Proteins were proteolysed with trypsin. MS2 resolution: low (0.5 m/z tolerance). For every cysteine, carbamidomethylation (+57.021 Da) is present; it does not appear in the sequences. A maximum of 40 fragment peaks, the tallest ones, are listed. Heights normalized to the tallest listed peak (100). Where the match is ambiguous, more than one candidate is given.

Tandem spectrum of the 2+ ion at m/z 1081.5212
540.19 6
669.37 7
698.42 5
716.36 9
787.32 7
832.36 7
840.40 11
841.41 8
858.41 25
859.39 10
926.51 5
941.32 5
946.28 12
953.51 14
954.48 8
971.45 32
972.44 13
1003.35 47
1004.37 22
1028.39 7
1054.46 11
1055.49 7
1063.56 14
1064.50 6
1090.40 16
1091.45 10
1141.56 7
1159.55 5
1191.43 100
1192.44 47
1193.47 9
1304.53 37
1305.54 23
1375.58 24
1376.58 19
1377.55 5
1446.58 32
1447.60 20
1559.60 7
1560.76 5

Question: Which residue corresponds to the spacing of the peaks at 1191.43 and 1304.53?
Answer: They sit 113.10 apart, and that matches leucine or isoleucine (L/I) (residue mass 113.08).

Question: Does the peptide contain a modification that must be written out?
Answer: None to report.

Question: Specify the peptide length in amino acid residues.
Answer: A total of 19 residues.

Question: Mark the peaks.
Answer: 540.19: y4, 669.37: y5, 698.42: b6-H2O, 716.36: b6, 787.32: b7, 832.36: y6, 840.40: b8-H2O, 858.41: b8, 859.39: b8 13C, 946.28: y7, 953.51: b9-H2O, 954.48: b9-H2O 13C, 971.45: b9, 972.44: b9 13C, 1003.35: y8, 1004.37: y8 13C, 1054.46: b10-H2O, 1090.40: y9, 1091.45: y9 13C, 1141.56: b11-H2O, 1159.55: b11, 1191.43: y10, 1192.44: y10 13C, 1304.53: y11, 1305.54: y11 13C, 1375.58: y12, 1376.58: y12 13C, 1446.58: y13, 1447.60: y13 13C, 1559.60: y14, 1560.76: y14 13C

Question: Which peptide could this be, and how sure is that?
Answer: LTEQMIAAITSGNYEEYTK (almost certain, 99%)

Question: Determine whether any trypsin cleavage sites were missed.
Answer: None.

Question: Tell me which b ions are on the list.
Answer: b6, b7, b8, b9 and b11.

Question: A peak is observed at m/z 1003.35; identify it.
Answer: The ion y8 accounts for m/z 1003.35: the last 8 residues (GNYEEYTK), charge 1+.

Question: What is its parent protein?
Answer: calcium/calmodulin-dependent protein kinase (CGI_10026068, K1PZN1), residues 364 to 382 (not unique: other genes encoding it, 1).